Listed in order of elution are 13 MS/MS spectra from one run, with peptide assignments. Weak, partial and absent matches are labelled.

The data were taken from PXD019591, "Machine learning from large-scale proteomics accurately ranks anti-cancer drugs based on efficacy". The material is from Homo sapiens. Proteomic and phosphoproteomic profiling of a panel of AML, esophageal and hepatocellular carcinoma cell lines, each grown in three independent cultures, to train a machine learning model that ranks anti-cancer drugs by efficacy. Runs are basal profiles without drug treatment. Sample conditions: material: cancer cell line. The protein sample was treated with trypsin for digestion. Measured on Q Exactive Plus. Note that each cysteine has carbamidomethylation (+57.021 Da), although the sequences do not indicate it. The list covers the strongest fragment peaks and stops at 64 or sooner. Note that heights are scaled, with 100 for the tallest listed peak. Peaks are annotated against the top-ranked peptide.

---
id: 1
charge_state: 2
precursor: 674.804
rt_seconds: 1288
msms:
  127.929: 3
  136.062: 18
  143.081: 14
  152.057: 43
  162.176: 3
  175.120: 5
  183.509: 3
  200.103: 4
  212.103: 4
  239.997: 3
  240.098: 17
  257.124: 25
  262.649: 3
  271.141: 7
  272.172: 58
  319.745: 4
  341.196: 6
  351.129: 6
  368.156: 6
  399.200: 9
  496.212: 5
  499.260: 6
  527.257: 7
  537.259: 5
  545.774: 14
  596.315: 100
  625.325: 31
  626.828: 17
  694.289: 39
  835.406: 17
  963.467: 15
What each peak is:
y1	175.120
y2	272.172
y6	694.289
b2	143.081
b3	271.141
b4	399.200
b5	527.257
y3-H3PO4	341.196
y5-H3PO4	499.260
y6-H3PO4	596.315
AQ internal	200.103
QQ internal	257.124
Rank 1: AAQQQQPSAS[Phospho]PR - very strong, 98%
Chemical formula: C51H86N19O22P; Intensity explained: 56%; Backbone bonds with an ion: 7 of 11

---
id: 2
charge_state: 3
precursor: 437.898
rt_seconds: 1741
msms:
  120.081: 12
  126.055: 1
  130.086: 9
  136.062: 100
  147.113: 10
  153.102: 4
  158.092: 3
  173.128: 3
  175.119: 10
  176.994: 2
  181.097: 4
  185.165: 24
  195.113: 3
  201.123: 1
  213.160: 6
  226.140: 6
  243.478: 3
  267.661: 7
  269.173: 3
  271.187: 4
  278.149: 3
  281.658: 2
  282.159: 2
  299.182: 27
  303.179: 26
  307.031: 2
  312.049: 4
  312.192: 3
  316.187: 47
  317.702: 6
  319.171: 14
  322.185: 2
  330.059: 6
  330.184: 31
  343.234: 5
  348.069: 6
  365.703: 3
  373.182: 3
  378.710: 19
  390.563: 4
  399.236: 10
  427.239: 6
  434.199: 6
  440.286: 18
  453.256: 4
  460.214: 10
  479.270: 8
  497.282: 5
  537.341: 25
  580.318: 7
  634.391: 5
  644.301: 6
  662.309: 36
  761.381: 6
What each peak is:
y1	147.113
y3	343.234
y4	440.286
y5	537.341
y5 2+	269.173
y6	634.391
y6 2+	317.702
b3	299.182
b5	497.282
y1-NH3	130.086
b3-NH3	282.159
b5-H2O	479.270
b6-H3PO4	580.318
a3	271.187
Rank 1: RAAPTT[Phospho]PPPPVK - strong, 95%
Chemical formula: C56H95N16O18P; Intensity explained: 23%; Backbone bonds with an ion: 7 of 11

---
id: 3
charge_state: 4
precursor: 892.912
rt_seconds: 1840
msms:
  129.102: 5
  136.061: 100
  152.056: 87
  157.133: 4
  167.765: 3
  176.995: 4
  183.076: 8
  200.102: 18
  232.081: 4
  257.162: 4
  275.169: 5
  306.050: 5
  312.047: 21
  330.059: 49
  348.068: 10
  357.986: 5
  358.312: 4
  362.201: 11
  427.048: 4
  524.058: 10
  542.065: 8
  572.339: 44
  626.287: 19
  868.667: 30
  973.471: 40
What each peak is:
y2	275.169
y3	362.201
y5	572.339
b2	200.102
b12 2+	626.287
b18 2+	973.471
y1-H2O	129.102
b2-NH3	183.076
Rank 1: AQQNTDKDAAAHLQTSHKPSAEDAEGQS[Phospho]PLSQK - weak, 55%

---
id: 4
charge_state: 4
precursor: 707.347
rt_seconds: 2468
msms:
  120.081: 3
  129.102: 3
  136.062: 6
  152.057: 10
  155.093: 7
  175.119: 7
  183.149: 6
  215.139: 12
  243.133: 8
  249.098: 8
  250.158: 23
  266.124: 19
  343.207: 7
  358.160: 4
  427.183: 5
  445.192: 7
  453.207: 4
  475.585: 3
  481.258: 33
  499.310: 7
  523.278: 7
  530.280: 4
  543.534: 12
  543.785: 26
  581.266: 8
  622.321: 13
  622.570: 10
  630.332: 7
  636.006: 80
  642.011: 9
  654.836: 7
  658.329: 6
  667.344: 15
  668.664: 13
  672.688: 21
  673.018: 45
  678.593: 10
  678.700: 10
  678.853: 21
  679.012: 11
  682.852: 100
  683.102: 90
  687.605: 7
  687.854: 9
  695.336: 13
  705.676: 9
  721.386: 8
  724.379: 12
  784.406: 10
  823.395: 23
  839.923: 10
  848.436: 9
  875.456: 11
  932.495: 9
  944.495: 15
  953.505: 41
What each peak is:
y1	175.119
y3	343.207
y4	499.310
y4 2+	250.158
y13 2+	721.386
y13 3+	481.258
y18 3+	668.664
b2	243.133
b3	358.160
b4	445.192
b6	695.336
b7	823.395
y15-H3PO4 2+	784.406
y16-H3PO4 2+	848.436
y18-H3PO4 2+	953.505
b4-H2O	427.183
a2	215.139
a6	667.344
parent-H3PO4 4+	682.852
DSLH internal	453.207
F immonium	120.081
parent-H3PO4 4+ isotope	683.102
Rank 1: LEDSLHQPLQGS[Phospho]PTRPASAFDRPAR - strong, 90%
Chemical formula: C118H189N38O41P; Intensity explained: 50%; Backbone bonds with an ion: 9 of 24

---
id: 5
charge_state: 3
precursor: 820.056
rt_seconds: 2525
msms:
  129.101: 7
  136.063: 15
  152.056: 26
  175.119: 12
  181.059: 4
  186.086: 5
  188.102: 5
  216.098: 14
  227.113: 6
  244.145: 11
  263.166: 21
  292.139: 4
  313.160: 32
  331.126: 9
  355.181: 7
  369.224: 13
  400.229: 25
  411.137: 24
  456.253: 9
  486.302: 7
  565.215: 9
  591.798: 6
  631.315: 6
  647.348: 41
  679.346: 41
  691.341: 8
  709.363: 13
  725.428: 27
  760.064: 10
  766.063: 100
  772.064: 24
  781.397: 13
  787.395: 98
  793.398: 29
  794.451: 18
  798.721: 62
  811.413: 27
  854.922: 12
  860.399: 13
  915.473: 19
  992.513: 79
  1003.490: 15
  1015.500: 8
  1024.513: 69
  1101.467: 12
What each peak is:
y1	175.119
y3	369.224
y4 2+	263.166
y12 2+	679.346
y19 2+	1024.513
b3	411.137
b5	565.215
b10	1101.467
y10-NH3 2+	591.798
y12-CH4SO 2+	647.348
y19-CH4SO 2+	992.513
y19-H2O 2+	1015.500
b2-NH3	227.113
b3-H3PO4	313.160
b10-H3PO4	1003.490
parent-H3PO4 3+	787.395
parent-CH4SO 3+	798.721
Rank 1: SRS[Phospho]PGPPQVDGTPTM[Oxidation]SLERPPR - strong, 90%
Chemical formula: C99H165N32O37PS; Intensity explained: 54%; Backbone bonds with an ion: 6 of 21

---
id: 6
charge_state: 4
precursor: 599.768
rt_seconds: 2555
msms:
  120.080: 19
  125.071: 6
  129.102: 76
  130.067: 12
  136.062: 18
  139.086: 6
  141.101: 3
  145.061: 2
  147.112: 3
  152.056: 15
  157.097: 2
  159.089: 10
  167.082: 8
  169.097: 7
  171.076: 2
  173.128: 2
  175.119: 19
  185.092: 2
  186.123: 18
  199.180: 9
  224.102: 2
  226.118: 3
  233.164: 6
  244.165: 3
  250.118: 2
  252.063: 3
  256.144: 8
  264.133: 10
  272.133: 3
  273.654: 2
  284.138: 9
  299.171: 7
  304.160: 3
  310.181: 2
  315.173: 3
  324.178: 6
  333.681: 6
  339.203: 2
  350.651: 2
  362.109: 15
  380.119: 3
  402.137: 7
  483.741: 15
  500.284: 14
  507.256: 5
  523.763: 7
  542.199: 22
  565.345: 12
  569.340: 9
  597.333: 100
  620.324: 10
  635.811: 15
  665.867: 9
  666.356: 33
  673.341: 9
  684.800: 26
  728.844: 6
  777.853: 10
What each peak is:
y1	175.119
y2	304.160
y4	500.284
y5	597.333
y5 2+	299.171
y12 2+	684.800
b2	186.123
y6-H3PO4	666.356
y6-H3PO4 2+	333.681
y12-H3PO4 2+	635.811
y13-H3PO4 2+	728.844
b2-NH3	169.097
b6-H3PO4 2+	273.654
b7-H3PO4 2+	324.178
SG internal	145.061
PW-CO internal	256.144
PW internal	284.138
PPS[Phospho] internal	362.109
W immonium	159.089
Rank 1: GKPPS[Phospho]PTPWSGSNMKS[Phospho]PPVER - strong, 85%; alternatively GKPPSPT[Phospho]PWSGSNMKS[Phospho]PPVER - very weak, 15%
Chemical formula: C98H156N28O36P2S; Intensity explained: 47%; Backbone bonds with an ion: 6 of 20

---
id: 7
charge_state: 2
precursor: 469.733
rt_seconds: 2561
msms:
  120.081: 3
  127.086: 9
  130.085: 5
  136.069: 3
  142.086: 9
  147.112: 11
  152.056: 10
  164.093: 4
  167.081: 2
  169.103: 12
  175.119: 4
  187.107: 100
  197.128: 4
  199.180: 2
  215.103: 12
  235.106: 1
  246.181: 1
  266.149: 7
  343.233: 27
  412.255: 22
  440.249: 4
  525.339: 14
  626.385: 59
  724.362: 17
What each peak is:
y1	147.112
y2	246.181
y3	343.233
y6	724.362
b2	215.103
y1-NH3	130.085
y4-H3PO4	412.255
y5-H3PO4	525.339
y6-H3PO4	626.385
a2	187.107
PV internal	197.128
Rank 1: DVTLS[Phospho]PVK - very strong, 98%
Chemical formula: C38H68N9O16P; Intensity explained: 80%; Backbone bonds with an ion: 4 of 7

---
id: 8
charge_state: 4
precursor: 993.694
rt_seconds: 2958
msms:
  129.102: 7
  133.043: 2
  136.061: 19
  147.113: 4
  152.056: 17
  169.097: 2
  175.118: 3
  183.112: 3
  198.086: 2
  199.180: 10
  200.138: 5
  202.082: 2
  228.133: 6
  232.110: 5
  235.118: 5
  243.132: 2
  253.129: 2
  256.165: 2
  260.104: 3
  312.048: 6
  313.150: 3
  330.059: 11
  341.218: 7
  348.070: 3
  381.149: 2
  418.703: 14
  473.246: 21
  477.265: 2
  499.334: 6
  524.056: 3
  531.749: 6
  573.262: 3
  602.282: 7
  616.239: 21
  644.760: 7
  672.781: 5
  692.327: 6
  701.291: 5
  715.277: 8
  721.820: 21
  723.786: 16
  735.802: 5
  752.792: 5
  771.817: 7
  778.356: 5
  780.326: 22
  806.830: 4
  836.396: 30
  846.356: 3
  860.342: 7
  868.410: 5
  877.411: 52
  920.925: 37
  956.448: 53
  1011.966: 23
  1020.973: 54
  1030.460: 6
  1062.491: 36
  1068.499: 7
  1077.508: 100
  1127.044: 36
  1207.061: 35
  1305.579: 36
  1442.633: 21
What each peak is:
y1	175.118
y5	473.246
y6	602.282
y8	836.396
y8 2+	418.703
y10	1062.491
y10 2+	531.749
y13	1305.579
y14	1442.633
y14 2+	721.820
y15 2+	778.356
y17 2+	877.411
y18 2+	920.925
y19 2+	956.448
y20 2+	1020.973
y21 2+	1077.508
y22 2+	1127.044
y23 2+	1207.061
b4	313.150
b13 2+	723.786
b14 2+	780.326
b15 2+	860.342
y17-H2O 2+	868.410
y20-H2O 2+	1011.966
y21-H2O 2+	1068.499
b3-H2O	198.086
b13-NH3 2+	715.277
b14-NH3 2+	771.817
NL-CO internal	200.138
NL internal	228.133
CV-CO internal	232.110
PH internal	235.118
LE internal	243.132
CV internal	260.104
NEH internal	381.149
C(cam) immonium	133.043
Rank 1: ASGPPGNEHLY[Phospho]ENLCVLEASPTLHGGEPEPHEGPGSR - strong, 85%
Chemical formula: C166H252N49O61PS; Intensity explained: 80%; Backbone bonds with an ion: 17 of 36

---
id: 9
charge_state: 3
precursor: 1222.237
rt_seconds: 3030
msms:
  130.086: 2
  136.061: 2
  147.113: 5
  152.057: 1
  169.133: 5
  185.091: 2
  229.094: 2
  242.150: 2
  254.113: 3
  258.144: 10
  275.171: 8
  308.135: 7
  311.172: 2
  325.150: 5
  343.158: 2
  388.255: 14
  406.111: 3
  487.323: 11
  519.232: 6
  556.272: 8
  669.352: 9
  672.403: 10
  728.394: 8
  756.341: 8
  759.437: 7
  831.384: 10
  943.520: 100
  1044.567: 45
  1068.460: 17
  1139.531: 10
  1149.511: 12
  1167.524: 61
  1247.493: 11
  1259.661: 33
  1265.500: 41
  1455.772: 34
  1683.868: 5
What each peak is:
y1	147.113
y2	275.171
y3	388.255
y4	487.323
y6	672.403
y7	759.437
y9	943.520
y10	1044.567
y12	1259.661
y14	1455.772
y14 2+	728.394
y16	1683.868
b3	406.111
b11	1265.500
y1-NH3	130.086
y2-NH3	258.144
b3-H3PO4	308.135
b5-H3PO4	519.232
b10-H3PO4	1068.460
b11-H3PO4	1167.524
b11-H2O	1247.493
PS internal	185.091
NN internal	229.094
IQ internal	242.150
NPV internal	311.172
PSSA internal	343.158
PSSGQV internal	556.272
Rank 1: SHT[Phospho]PNPASYMVPSSASTSVNNPVSQTPSSGQVIQK - weak, 55%; alternatively S[Phospho]HTPNPASYMVPSSASTSVNNPVSQTPSSGQVIQK - very weak, 30%

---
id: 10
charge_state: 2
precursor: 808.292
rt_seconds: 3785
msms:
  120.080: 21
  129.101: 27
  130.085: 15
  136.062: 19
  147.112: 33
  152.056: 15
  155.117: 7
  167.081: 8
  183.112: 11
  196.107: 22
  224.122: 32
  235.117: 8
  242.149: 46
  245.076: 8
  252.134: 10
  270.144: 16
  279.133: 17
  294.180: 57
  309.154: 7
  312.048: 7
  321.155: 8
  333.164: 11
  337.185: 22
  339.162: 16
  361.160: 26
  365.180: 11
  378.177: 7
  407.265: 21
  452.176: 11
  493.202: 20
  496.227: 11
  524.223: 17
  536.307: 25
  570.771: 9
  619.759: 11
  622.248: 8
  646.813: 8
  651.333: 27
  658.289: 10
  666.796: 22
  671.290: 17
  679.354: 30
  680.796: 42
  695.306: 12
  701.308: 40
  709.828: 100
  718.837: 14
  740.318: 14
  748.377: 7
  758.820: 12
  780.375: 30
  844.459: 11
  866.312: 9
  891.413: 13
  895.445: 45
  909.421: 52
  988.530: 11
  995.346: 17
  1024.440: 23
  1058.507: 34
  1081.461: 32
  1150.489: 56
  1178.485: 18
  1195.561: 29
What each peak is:
y1	147.112
y2	294.180
y3	407.265
y4	536.307
y5	651.333
y6	780.375
y7	909.421
y8	1024.440
y9	1081.461
y1-H2O	129.101
y1-NH3	130.085
y7-H2O	891.413
y10-H3PO4	1150.489
b3-H3PO4	270.144
F immonium	120.080
Rank 1: SS[Phospho]LS[Phospho]GDEEDELFK - weak, 50%; alternatively S[Phospho]SLS[Phospho]GDEEDELFK - weak, 50%

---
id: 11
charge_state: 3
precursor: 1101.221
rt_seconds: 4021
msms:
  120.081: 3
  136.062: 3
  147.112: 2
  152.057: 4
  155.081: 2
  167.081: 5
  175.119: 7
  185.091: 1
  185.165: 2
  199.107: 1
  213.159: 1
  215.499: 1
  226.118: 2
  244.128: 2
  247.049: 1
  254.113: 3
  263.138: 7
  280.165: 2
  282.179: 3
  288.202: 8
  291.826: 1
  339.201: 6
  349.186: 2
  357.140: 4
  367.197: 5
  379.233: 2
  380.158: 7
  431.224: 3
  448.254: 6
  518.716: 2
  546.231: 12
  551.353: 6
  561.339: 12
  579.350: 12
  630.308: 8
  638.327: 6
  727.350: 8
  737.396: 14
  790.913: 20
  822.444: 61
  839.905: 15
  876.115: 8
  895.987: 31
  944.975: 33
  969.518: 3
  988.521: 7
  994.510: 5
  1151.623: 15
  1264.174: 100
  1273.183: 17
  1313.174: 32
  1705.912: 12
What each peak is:
y1	175.119
y2	288.202
y7	822.444
y13 2+	727.350
y16 2+	839.905
y18 2+	944.975
y19 2+	994.510
y28 2+	1313.174
b2	213.159
b3	380.158
y9-H3PO4	988.521
y16-H3PO4 2+	790.913
y18-H3PO4 2+	895.987
y25-H3PO4 2+	1151.623
y28-H3PO4 2+	1264.174
b3-H3PO4	282.179
b4-H3PO4	379.233
b5-H2O	546.231
b6-H3PO4	579.350
a2	185.165
PG internal	155.081
PS-H2O internal	167.081
PS internal	185.091
PGA internal	226.118
LPGA internal	339.201
Rank 1: VLS[Phospho]PSLPGAGGAGGLVPLPGAPGGRPS[Phospho]PPNPELR - strong, 90%
Chemical formula: C140H231N41O47P2; Intensity explained: 74%; Backbone bonds with an ion: 10 of 33

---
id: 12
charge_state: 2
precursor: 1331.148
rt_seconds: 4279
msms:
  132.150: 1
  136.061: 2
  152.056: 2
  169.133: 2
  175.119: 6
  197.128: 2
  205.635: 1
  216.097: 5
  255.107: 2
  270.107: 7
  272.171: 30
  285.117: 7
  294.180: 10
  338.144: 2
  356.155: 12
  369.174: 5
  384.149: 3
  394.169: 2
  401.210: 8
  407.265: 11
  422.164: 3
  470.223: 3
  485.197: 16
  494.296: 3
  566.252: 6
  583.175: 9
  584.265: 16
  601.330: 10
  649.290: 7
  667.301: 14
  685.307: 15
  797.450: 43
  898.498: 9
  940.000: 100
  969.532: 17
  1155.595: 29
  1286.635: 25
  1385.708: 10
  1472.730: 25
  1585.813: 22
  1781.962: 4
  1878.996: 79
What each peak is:
y1	175.119
y2	272.171
y3	401.210
y5	601.330
y7	797.450
y8	898.498
y9	969.532
y11	1155.595
y12	1286.635
y13	1385.708
y14	1472.730
y15	1585.813
y18	1878.996
y18 2+	940.000
b2	216.097
b5	583.175
b3-H3PO4	285.117
b4-H3PO4	356.155
b5-H3PO4	485.197
b6-H3PO4	584.265
b7-H3PO4	685.307
PV-CO internal	169.133
PV internal	197.128
PPV internal	294.180
PPVL internal	407.265
PPVLS internal	494.296
Rank 1: TNS[Phospho]AEVTPPVLSVMGEATPVSIEPR - strong, 95%
Chemical formula: C111H186N29O42PS; Intensity explained: 89%; Backbone bonds with an ion: 15 of 24

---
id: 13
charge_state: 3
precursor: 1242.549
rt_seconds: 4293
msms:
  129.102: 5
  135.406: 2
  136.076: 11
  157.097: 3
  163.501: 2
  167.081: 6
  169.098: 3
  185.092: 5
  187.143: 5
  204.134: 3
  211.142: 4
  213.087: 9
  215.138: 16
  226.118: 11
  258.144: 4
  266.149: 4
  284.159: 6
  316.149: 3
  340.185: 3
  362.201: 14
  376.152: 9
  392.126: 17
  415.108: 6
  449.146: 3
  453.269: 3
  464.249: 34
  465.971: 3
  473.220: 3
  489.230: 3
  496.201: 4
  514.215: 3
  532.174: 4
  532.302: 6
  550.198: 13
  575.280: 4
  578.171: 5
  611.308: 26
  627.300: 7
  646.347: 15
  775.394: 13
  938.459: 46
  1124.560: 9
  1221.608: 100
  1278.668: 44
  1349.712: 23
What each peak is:
y3	362.201
y5	532.302
y6	646.347
y7	775.394
y8	938.459
y10	1124.560
y11	1221.608
y11 2+	611.308
b2	215.138
y1-H2O	129.102
y2-NH3	258.144
b5-H3PO4	514.215
b6-H3PO4	627.300
a2	187.143
PS-CO internal	157.097
PS-H2O internal	167.081
PS internal	185.092
PL internal	211.142
VPS-H2O internal	266.149
VPS internal	284.159
DIS internal	316.149
PLLE internal	453.269
Y immonium	136.076
Rank 1: TLDS[Phospho]DISCPLLESDLAYSDDDVPSVYENGLSQK - very weak, 35%; alternatively TLDSDISCPLLESDLAYS[Phospho]DDDVPSVYENGLSQK - very weak, 20%; alternatively TLDSDIS[Phospho]CPLLESDLAYSDDDVPSVYENGLSQK - very weak, 20%; alternatively TLDSDISCPLLES[Phospho]DLAYSDDDVPSVYENGLSQK - very weak, 10%